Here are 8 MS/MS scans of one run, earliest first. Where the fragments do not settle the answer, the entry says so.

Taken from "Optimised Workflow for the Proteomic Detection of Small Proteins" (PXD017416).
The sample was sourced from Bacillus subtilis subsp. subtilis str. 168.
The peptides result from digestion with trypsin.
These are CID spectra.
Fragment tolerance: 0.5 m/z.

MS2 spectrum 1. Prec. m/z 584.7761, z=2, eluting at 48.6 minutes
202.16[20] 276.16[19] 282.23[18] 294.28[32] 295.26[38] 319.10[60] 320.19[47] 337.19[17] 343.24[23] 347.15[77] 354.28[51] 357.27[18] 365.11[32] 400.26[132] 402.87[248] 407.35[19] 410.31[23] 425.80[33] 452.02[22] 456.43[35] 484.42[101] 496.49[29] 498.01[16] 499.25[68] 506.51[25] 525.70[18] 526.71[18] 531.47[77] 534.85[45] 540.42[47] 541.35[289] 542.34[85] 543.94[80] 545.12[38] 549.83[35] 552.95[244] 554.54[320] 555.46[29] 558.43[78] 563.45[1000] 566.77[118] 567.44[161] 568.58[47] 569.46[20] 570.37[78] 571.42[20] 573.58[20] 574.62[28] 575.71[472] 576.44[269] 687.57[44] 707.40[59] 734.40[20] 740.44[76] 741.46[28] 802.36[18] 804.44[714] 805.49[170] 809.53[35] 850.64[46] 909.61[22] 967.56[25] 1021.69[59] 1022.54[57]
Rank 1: [Carbamyl]-GTYPHYM[Oxidation]LK
ID confidence: fair
Fragment annotation: 202.16 = b2 | 337.19 = a3 | 347.15 = b3-H2O | 354.28 = y5 2+ | 365.11 = b3 | 402.87 = y6 2+ | 407.35 = y3 | 484.42 = y7 2+ | 534.85 = y8 2+ | 570.37 = y4 | 571.42 = y4 13C | 575.71 = parent-H2O 2+ | 707.40 = y5 | 804.44 = y6 | 805.49 = y6 13C | 967.56 = y7

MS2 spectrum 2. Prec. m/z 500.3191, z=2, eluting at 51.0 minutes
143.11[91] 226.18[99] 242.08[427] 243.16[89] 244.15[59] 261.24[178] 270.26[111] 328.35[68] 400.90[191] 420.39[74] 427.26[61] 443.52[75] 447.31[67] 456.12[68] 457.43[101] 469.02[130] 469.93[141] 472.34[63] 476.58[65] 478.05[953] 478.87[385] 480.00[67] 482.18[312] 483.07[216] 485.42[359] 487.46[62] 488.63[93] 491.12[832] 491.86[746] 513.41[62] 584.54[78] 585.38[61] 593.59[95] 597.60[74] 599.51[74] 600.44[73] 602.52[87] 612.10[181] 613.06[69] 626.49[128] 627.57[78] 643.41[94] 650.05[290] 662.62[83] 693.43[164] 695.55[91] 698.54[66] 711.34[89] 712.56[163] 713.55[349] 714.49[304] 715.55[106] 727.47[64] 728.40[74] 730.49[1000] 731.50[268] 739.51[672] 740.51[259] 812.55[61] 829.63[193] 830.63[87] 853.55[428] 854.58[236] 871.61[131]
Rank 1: [Carbamidomethyl]-LVSRLINK
ID confidence: fair
Fragment annotation: 143.11 = a1 | 242.08 = a2 | 261.24 = y2 | 270.26 = b2 | 487.46 = y4 | 491.12 = parent-H2O 2+ | 513.41 = b4 | 626.49 = b5 | 643.41 = y5 | 730.49 = y6 | 731.50 = y6 13C | 739.51 = b6 | 740.51 = b6 13C | 812.55 = y7-NH3 | 829.63 = y7 | 830.63 = y7 13C | 853.55 = b7 | 854.58 = b7 13C

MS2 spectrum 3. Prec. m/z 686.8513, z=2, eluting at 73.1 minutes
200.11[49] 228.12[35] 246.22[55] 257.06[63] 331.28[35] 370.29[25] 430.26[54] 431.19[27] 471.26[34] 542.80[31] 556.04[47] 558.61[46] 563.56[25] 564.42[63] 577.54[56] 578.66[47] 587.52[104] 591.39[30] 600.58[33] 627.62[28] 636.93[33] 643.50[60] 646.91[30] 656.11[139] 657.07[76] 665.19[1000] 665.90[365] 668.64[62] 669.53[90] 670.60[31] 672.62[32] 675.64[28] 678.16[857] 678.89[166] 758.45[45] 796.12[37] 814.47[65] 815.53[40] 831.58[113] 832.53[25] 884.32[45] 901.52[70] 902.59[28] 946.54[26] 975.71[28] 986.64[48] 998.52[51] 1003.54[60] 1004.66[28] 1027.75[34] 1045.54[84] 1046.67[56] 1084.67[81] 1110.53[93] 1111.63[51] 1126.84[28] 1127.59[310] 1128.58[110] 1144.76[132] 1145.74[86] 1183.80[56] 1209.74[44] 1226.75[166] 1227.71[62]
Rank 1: [Carbamyl]-GVGLGDRWNEVK
ID confidence: good
Chemical formula: C59H93N19O19
Intensity explained: 41%
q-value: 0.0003
Residues whose order the peaks leave open: R7-N9
Fragment annotation: 200.11 = b2 | 246.22 = y2 | 257.06 = b3 | 370.29 = b4 | 471.26 = y4-H2O | 587.52 = y10 2+ | 636.93 = y11 2+ | 678.16 = parent-H2O 2+ | 814.47 = y6-NH3 | 815.53 = y6-NH3 13C | 831.58 = y6 | 832.53 = y6 13C | 946.54 = y7 | 998.52 = b9 | 1003.54 = y8 | 1004.66 = y8 13C | 1110.53 = b10-NH3 | 1111.63 = b10-NH3 13C | 1127.59 = b10 | 1128.58 = b10 13C | 1209.74 = b11-NH3 | 1226.75 = b11 | 1227.71 = b11 13C

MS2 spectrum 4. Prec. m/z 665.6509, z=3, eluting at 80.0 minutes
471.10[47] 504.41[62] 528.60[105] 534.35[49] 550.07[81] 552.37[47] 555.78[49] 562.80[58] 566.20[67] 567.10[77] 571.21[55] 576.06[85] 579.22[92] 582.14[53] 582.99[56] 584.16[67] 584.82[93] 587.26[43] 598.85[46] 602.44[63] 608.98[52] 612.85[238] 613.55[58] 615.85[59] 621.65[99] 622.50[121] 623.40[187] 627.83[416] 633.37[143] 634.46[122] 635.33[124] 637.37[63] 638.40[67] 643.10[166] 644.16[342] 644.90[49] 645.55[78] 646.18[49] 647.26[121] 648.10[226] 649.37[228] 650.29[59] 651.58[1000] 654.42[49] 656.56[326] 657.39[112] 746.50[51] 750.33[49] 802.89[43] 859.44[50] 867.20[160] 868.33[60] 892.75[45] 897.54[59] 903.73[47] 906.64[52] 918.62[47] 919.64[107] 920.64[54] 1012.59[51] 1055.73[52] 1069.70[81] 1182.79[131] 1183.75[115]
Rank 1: none found

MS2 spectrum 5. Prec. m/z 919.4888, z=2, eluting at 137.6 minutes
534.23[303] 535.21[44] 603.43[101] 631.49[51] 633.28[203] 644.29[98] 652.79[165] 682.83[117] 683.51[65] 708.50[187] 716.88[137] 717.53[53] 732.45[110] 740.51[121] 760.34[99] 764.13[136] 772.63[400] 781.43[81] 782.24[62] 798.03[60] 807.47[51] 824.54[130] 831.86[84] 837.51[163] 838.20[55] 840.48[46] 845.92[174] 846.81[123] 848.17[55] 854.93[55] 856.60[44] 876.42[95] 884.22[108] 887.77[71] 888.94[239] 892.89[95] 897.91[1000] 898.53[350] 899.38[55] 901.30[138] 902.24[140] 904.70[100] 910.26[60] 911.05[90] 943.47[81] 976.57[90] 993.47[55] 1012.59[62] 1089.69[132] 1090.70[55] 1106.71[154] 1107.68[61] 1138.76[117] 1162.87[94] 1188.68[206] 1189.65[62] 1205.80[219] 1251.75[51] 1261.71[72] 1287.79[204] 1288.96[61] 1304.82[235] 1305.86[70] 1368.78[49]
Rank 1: [Carbamyl]-ISDDIIRHIVVKEEE
ID confidence: fair
Fragment annotation: 534.23 = y4 | 535.21 = y4 13C | 603.43 = b10 2+ | 633.28 = y5 | 732.45 = y6 | 740.51 = y12 2+ | 772.63 = b13-H2O 2+ | 798.03 = y13 2+ | 856.60 = b7 | 976.57 = b8-NH3 | 993.47 = b8 | 1089.69 = b9-NH3 | 1090.70 = b9-NH3 13C | 1106.71 = b9 | 1107.68 = b9 13C | 1138.76 = y9 | 1188.68 = b10-NH3 | 1189.65 = b10-NH3 13C | 1205.80 = b10 | 1251.75 = y10 | 1287.79 = b11-NH3 | 1288.96 = b11-NH3 13C | 1304.82 = b11 | 1305.86 = b11 13C

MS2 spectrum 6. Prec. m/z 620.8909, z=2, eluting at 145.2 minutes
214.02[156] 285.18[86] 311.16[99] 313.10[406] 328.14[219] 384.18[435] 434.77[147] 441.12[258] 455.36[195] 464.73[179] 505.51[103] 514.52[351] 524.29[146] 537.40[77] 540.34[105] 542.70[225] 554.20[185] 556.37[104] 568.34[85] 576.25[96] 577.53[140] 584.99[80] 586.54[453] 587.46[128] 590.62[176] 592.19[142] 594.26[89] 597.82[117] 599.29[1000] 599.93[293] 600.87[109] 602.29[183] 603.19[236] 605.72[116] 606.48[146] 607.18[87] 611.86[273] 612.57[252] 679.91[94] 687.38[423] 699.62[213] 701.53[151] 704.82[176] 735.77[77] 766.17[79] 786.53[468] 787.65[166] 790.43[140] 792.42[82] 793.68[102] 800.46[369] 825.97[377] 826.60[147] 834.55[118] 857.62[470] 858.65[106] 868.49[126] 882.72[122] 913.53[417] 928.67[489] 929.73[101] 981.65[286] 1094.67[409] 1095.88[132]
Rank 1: [Carbamyl]-GIVAASLGRLLK
ID confidence: fair
Fragment annotation: 214.02 = b2 | 285.18 = a3 | 313.10 = b3 | 384.18 = b4 | 455.36 = b5 | 514.52 = y10 2+ | 524.29 = b6-H2O | 586.54 = y5 | 587.46 = y5 13C | 611.86 = parent-H2O 2+ | 699.62 = y6 | 786.53 = y7 | 787.65 = y7 13C | 857.62 = y8 | 858.65 = y8 13C | 868.49 = b9 | 928.67 = y9 | 929.73 = y9 13C | 981.65 = b10 | 1094.67 = b11

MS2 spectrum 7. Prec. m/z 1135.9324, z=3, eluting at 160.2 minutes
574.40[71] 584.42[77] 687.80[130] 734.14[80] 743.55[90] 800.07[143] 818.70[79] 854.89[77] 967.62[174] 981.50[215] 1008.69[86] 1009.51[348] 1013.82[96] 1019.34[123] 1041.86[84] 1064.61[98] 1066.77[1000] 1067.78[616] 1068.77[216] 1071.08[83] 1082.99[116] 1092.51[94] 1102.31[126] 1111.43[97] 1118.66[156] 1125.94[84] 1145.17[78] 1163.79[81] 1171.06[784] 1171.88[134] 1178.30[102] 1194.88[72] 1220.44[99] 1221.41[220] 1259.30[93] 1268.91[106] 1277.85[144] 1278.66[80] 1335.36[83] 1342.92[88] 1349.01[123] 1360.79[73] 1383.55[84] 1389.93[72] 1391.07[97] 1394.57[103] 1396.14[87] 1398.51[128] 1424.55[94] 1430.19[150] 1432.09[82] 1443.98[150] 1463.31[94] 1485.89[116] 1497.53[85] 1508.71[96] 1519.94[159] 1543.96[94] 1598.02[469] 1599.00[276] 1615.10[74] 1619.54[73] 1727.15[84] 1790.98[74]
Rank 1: [Carbamyl]-LLVNEQLNVPLIGFSGAPFTLASYMIEGGPSK
ID confidence: speculative
Fragment annotation: 574.40 = y6 | 584.42 = a5 | 818.70 = y8 | 854.89 = y17-H2O 2+ | 967.62 = b8 | 981.50 = y9 | 1066.77 = b9 | 1067.78 = b9 13C | 1163.79 = b10 | 1171.06 = y23 2+ | 1220.44 = y24 2+ | 1389.93 = b12 | 1598.02 = y15 | 1599.00 = y15 13C

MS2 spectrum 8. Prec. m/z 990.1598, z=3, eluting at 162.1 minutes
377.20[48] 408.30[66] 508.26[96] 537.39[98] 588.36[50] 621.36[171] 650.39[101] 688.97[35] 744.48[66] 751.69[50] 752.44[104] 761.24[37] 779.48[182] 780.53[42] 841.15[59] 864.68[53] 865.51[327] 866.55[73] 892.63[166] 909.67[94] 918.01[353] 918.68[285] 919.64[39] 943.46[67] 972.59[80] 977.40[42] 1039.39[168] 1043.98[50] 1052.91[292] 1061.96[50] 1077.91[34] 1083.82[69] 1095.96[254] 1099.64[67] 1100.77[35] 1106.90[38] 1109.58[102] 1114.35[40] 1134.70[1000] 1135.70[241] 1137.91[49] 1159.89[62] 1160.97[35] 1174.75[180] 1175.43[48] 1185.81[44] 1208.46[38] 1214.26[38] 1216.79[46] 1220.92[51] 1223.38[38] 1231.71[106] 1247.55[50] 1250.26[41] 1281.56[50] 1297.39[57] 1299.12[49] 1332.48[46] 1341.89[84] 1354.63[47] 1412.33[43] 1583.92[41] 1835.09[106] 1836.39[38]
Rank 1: [Carbamyl]-ADFMLMILRPTMEELNQIELEFNK
ID confidence: good
Chemical formula: C131H210N32O40S3
Intensity explained: 63%
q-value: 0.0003
Residues whose order the peaks leave open: A1-F3, L8-P10, T11-E13, E14-Q17, F22-K24
Fragment annotation: 377.20 = b3 | 408.30 = y3 | 508.26 = b4 | 537.39 = y4 | 621.36 = b5 | 650.39 = y5 | 688.97 = y11 2+ | 744.48 = y12-H2O 2+ | 752.44 = b6 | 779.48 = y6 | 780.53 = y6 13C | 865.51 = b7 | 866.55 = b7 13C | 892.63 = y7 | 918.01 = y15 2+ or b15 2+ | 1039.39 = b17 2+ | 1052.91 = y17 2+ | 1095.96 = b18 2+ | 1109.58 = y18 2+ | 1134.70 = y9 or b9 | 1174.75 = y19 2+ | 1216.79 = b20 2+ | 1231.71 = b10 | 1835.09 = y15 or b15